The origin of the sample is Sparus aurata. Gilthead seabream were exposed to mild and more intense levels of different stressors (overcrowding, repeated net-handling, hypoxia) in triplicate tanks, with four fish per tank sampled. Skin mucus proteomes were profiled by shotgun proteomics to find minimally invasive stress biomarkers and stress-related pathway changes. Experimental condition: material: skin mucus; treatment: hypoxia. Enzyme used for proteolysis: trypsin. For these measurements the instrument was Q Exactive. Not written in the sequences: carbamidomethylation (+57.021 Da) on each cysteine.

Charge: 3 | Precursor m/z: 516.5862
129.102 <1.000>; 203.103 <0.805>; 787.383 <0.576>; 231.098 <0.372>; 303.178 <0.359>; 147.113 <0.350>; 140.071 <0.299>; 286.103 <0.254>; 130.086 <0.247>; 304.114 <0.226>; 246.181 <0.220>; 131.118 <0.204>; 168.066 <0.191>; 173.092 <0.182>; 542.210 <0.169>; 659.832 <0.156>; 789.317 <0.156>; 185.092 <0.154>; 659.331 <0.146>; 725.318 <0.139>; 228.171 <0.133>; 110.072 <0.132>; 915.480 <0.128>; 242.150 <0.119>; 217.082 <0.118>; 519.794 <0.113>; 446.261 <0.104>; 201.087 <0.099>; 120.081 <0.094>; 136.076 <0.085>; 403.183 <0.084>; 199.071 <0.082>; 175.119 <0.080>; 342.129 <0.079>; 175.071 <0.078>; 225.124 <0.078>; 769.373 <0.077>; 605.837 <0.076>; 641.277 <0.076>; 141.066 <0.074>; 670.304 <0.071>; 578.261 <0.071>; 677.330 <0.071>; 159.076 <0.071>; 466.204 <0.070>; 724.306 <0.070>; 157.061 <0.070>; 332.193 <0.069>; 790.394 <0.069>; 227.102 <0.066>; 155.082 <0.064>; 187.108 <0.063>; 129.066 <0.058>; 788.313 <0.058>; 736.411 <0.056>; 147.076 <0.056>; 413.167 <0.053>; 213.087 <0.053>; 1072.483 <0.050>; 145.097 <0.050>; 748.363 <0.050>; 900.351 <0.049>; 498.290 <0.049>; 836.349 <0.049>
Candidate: TESSEVKPEDAEVK, 90%
PTMs: none | Formula: C64H106N16O28 | Share of listed intensity explained: 56% | Bond coverage: 6 of 13 | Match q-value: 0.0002 | Neutral mass: 1546.737 Da | Order not shown by the fragments: T1-E2, S3-V6, P8-D10, A11-E12
What each peak is:
147.113,y1
246.181,y2
446.261,y4
787.383,y7
915.480,y8
659.331,y12²⁺
231.098,b2
129.102,y1-H2O
130.086,y1-NH3
228.171,y2-H2O
769.373,y7-H2O
213.087,b2-H2O
578.261,b11-H2O²⁺
203.103,a2
286.103,int. ESS-H2O
304.114,int. ESS
342.129,int. PED
403.183,int. SSEV
413.167,int. PEDA
542.210,int. PEDAE
641.277,int. PEDAEV
659.832,y12²⁺ iso1